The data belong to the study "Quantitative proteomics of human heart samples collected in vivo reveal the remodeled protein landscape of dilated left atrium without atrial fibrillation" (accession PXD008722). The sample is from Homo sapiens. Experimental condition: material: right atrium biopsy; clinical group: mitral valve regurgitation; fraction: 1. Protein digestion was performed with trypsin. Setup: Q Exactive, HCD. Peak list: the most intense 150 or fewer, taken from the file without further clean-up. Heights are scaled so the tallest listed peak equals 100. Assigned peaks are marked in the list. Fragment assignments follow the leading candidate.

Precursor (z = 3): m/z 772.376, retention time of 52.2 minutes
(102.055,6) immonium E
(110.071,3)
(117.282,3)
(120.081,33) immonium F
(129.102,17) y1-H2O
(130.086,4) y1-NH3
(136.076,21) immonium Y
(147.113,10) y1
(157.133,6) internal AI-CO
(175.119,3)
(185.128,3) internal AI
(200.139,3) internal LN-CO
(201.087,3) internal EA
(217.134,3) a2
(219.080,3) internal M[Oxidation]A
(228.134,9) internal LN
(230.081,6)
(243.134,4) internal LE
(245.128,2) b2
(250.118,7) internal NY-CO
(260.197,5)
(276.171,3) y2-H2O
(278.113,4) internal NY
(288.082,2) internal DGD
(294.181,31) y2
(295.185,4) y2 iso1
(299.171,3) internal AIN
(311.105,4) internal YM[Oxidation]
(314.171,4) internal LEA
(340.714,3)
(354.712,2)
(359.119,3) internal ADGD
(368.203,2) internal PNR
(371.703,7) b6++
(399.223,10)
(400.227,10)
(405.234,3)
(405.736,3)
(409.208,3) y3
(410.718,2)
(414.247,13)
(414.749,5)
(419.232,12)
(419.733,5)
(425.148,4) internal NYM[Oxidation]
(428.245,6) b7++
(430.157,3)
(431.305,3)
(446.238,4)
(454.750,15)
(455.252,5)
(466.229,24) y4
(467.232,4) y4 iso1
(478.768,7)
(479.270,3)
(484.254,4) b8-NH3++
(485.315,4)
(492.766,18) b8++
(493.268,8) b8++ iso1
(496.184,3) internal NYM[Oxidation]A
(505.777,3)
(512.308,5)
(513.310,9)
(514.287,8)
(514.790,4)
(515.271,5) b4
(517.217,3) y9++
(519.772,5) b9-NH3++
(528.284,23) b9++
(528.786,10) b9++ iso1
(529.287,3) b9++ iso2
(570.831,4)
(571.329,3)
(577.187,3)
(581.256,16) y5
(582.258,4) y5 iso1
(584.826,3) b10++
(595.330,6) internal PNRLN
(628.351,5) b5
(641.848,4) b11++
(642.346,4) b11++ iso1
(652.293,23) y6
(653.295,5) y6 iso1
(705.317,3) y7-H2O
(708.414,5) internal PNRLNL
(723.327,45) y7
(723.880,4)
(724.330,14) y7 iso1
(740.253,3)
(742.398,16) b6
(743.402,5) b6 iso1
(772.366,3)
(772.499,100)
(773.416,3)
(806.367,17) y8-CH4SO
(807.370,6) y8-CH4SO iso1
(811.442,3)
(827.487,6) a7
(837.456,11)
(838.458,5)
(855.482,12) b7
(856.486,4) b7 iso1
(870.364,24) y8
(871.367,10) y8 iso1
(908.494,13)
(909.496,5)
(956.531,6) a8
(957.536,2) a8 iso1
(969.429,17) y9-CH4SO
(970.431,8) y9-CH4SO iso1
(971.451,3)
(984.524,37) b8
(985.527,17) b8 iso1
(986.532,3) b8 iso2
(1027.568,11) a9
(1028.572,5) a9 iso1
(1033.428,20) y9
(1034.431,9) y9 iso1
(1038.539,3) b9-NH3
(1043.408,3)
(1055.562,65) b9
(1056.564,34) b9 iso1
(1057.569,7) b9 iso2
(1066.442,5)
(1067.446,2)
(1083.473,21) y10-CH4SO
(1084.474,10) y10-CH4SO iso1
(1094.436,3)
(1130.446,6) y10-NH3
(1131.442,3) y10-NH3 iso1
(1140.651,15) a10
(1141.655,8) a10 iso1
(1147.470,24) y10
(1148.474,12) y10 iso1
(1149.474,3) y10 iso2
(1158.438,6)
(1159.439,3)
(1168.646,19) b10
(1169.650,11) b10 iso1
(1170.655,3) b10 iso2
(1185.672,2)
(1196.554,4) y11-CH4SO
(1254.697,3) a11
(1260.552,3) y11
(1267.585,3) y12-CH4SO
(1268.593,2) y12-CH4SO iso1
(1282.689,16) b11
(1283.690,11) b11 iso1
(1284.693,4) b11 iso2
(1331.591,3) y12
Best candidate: FPNRLNLEAINYM[Oxidation]AADGDFK (very high)
Intensity explained: 74%
Backbone bonds with an ion: 17 of 19
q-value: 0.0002
Protein's organism: Homo sapiens
Residues the ladder does not order: F1-P2, N3-R4